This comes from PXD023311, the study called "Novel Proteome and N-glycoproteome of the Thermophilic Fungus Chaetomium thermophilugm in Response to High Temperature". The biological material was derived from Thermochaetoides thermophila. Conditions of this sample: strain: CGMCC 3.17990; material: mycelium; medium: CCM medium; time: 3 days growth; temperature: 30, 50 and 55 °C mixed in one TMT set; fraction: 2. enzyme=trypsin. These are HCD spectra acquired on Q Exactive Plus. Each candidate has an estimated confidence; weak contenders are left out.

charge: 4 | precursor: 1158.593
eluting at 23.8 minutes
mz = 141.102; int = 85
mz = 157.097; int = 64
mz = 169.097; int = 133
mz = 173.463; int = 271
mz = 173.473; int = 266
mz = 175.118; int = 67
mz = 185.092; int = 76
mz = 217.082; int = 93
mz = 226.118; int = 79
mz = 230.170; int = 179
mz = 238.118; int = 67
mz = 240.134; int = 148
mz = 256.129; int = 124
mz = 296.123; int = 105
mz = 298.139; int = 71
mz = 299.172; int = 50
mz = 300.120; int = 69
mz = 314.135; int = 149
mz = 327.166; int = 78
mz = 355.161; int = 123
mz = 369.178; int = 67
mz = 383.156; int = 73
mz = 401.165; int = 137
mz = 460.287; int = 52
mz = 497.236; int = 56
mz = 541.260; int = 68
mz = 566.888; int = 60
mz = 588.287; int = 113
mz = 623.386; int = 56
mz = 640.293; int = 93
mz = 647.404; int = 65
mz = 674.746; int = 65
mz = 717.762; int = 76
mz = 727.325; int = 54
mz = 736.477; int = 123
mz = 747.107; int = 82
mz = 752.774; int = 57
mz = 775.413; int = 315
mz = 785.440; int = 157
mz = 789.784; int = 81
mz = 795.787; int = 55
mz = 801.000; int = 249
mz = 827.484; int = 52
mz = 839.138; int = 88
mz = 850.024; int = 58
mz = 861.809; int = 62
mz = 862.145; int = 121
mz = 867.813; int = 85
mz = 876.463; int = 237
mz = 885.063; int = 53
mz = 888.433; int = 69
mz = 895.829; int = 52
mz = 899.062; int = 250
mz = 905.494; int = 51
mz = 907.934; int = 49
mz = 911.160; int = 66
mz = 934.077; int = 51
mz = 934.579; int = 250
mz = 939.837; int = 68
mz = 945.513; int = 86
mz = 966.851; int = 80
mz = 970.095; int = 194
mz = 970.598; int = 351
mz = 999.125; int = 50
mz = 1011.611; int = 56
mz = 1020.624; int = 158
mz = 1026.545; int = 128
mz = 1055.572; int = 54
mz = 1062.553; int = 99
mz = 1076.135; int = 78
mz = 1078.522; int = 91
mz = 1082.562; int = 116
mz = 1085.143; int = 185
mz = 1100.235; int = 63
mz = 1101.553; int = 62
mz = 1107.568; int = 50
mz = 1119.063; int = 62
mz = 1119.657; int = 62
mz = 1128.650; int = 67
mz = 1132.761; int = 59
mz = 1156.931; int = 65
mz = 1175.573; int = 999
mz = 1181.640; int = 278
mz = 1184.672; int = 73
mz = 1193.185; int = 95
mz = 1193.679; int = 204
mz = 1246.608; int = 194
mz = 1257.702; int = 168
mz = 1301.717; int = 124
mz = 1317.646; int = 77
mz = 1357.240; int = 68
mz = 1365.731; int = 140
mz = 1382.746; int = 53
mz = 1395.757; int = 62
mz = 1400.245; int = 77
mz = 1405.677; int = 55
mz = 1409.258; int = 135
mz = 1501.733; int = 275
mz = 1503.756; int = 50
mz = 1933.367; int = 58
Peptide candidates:
#1 [TMT6plex]-K[TMT6plex]STK[TMT6plex]PIEEPVAATESEESESPTDPSAAPSDTPSMALTR	99%
PTMs: a TMT 6/10/11-plex tag on the N-terminus, a TMT 6/10/11-plex tag on K1 and a TMT 6/10/11-plex tag on K4; Explained intensity: 64%; Cleavages seen: 23 of 37; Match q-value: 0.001; Protein match: Uncharacterized protein (CTHT_0062310, G0SE39); Protein's organism: Chaetomium thermophilum
Ions assigned:
* 175.118 = y1
* 460.287 = y4
* 775.413 = y7
* 876.463 = y8
* 1078.522 = y10
* 1175.573 = y11
* 588.287 = y11^2
* 1246.608 = y12
* 1317.646 = y13
* 1501.733 = y15
* 907.934 = y18^2
* 1132.761 = b4
* 566.888 = b4^2
* 736.477 = b7^2
* 801.000 = b8^2
* 899.062 = b10^2
* 934.579 = b11^2
* 623.386 = b11^3
* 970.095 = b12^2
* 1020.624 = b13^2
* 1085.143 = b14^2
* 1128.650 = b15^2
* 752.774 = b15^3
* 1193.185 = b16^2
* 795.787 = b16^3
* 1257.702 = b17^2
* 867.813 = b18^3
* 1365.731 = b19^2
* 1409.258 = b20^2
* 939.837 = b20^3
* 1011.611 = b13-18^2
* 1076.135 = b14-18^2
* 1119.657 = b15-18^2
* 1184.672 = b16-17^2
* 1400.245 = b20-18^2
* 141.102 = internal-AP-28
* 157.097 = internal-SP-28
* 169.097 = internal-AP
* 185.092 = internal-SP
* 217.082 = internal-ES
* 238.118 = internal-PSA-18
* 240.134 = internal-AAP
* 256.129 = internal-PSA
* 296.123 = internal-ESP-18
* 300.120 = internal-DPS
* 314.135 = internal-ESP
* 327.166 = internal-PSAA
* 401.165 = internal-SESP
* 230.170 = cleaved tag
* 970.598 = b12^2 iso1
* 1193.679 = b16^2 iso1